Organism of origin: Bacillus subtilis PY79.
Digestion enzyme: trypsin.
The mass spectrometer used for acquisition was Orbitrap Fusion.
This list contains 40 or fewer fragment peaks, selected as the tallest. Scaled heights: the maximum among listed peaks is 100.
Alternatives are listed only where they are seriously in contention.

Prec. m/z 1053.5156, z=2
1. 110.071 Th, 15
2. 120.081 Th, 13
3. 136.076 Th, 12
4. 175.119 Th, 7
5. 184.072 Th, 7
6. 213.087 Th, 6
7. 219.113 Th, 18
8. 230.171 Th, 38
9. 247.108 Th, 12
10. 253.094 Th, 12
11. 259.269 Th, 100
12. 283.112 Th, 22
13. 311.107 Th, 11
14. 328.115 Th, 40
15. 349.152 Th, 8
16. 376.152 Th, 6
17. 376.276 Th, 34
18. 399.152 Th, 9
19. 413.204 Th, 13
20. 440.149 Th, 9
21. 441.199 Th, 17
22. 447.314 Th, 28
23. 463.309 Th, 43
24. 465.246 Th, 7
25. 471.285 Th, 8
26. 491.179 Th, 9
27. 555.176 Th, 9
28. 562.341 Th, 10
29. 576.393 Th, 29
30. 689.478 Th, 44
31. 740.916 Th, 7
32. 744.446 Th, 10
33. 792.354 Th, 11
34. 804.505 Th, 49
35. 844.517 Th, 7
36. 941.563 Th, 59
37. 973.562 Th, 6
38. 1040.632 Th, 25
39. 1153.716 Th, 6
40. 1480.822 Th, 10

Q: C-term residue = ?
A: K = lysine.

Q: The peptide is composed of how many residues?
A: It has 16 residues.

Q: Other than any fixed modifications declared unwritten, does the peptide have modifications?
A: Yes. The peptide carries the following: oxidation on M1 and a TMT 6/10/11-plex tag on K16.

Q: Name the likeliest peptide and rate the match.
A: {"M[Oxidation]YEDAPDDIVHDLLSK[TMT6plex]": "99%"}

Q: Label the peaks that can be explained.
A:
110.071: imm. H
136.076: imm. Y
213.087: internal PD
230.171: whole tag
247.108: b2-64
253.094: internal HD
283.112: a2
311.107: b2
328.115: internal PDD
376.152: b3-64
376.276: y1
399.152: internal DAPD
440.149: b3
441.199: internal PDDI
463.309: y2
465.246: internal DIVH
491.179: b4-64
555.176: b4
576.393: y3
689.478: y4
740.916: y11(2+)
804.505: y5
941.563: y6
1040.632: y7
1153.716: y8
1480.822: y11